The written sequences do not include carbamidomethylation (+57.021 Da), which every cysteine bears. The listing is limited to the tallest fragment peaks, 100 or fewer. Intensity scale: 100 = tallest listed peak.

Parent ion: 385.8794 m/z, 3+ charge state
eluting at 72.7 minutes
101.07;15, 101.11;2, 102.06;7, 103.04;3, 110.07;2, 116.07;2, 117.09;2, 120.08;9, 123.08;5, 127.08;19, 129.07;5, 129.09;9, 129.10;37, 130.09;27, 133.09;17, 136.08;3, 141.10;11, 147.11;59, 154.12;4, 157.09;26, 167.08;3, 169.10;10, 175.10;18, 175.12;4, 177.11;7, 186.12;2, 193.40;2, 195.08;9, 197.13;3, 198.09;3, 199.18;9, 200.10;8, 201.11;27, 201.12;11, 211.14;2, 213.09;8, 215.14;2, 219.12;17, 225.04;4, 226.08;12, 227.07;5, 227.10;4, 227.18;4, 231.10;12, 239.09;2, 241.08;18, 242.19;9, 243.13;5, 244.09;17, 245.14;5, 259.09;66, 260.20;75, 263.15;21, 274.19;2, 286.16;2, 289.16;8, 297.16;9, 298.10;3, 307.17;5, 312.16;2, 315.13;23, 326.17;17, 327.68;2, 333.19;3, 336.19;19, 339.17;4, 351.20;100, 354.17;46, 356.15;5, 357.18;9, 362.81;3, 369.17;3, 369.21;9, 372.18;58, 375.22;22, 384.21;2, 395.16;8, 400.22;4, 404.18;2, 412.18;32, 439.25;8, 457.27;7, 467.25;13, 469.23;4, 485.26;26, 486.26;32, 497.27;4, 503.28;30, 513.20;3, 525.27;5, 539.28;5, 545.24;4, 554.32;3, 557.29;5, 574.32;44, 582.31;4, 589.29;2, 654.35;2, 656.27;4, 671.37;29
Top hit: EELLPAQDIK
Estimated confidence: confident, 99%
Modifications: none | Elemental formula: C51H86N12O18 | Mass error: -1.7 ppm | Share of listed intensity explained: 63% | Protein match: Complement factor B (CFB, P00751) | Protein positions: 620-629 | Species: Homo sapiens | Precursor neutral mass: 1154.616 Da | Stretches of unproven order: none
Annotated peaks: y2 260.20 | b2 259.09 | y1 147.11 | b3 372.18 | b3-H2O 354.17 | y5 574.32 | y1-H2O 129.10 | internal PAQD 412.18 | y4-NH3 486.26 | y4 503.28 | y6 671.37 | y1-NH3 130.09 | b4 485.26 | internal AQD 315.13 | y3 375.22 | y6^2 336.19 | b2-H2O 241.08 | internal QD 244.09 | Imm-Q 101.07 | b4-H2O 467.25 | a2 231.10 | internal PA-CO 141.10 | internal PA 169.10 | internal PAQ 297.16 | internal QDI 357.18 | internal LL-CO 199.18 | y2-H2O 242.19 | internal AQ 200.10 | a4 457.27 | a1 102.06 | internal EL 243.13 | y5-NH3 557.29 | internal PAQDI 525.27 | b5 582.31 | internal LL 227.18 | a5 554.32 | y6-NH3 654.35 | internal EL-CO 215.14 | y6-NH3^2 327.68 | internal LP 211.14 | Imm-K 101.11

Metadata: The sample was obtained from Homo sapiens. Digestion enzyme: trypsin. The technique used to fragment the peptides was HCD.